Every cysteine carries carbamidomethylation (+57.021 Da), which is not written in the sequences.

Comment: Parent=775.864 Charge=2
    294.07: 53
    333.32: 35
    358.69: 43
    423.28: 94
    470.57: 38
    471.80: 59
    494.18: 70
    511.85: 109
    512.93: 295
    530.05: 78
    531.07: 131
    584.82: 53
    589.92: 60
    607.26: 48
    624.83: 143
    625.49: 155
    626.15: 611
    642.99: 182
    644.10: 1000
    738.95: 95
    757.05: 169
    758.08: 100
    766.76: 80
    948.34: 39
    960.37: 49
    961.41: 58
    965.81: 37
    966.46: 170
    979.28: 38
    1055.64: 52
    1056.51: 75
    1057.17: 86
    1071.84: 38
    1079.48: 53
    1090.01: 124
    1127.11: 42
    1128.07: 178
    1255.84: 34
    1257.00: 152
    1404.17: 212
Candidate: [+42.0106]-ASSALICDTEQWK
Probability correct: 0.99
PTMs: acetylation on the N-terminus
Molecular formula: C66H103N17O24S
Theoretical neutral mass: 1549.7083 Da
Matched intensity: 12%
Bonds covered: 5 of 12
Precursor neutral mass: 1549.713 Da
Order not shown by the fragments: A1-A4, I6-T9, Q11-W12
Assigned peaks:
b4	358.69
b5	471.80
y8-H2O 2+	531.07
y4	589.92
b10	1090.01
b12	1404.17

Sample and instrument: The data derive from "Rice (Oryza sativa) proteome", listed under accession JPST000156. Sample origin: Oryza sativa. Sample conditions: material: undifferentiated cultured cells; extract: tryptic digest; fraction: SCX flow-through. Protease for the digest: trypsin. Run on LTQ Orbitrap, fragmented with CID. Fragments were measured at unit resolution, so match them within 0.5 m/z.